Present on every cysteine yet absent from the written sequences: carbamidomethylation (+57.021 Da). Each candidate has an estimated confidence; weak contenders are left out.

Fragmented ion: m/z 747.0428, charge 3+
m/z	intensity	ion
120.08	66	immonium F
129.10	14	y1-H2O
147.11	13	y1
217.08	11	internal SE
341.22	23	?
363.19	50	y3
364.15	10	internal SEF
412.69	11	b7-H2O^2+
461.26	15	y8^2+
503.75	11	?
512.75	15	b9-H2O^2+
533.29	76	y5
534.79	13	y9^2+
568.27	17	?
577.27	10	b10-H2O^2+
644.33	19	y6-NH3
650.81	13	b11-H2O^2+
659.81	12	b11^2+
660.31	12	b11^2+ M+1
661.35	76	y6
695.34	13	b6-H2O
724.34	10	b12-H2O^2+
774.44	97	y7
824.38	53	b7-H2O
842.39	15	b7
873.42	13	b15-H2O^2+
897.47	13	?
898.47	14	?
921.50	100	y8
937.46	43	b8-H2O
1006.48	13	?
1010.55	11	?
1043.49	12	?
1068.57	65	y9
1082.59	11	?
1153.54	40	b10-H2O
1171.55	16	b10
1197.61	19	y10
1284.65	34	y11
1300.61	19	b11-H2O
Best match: EPEKQTEISEFFLQGLSEK 99%
Modified residues: none
Molecular formula: C100H155N23O35
Explained intensity: 88%

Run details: Sample details: run type: standard. Peptides were fragmented with HCD. These are synthetic peptides, not a digest.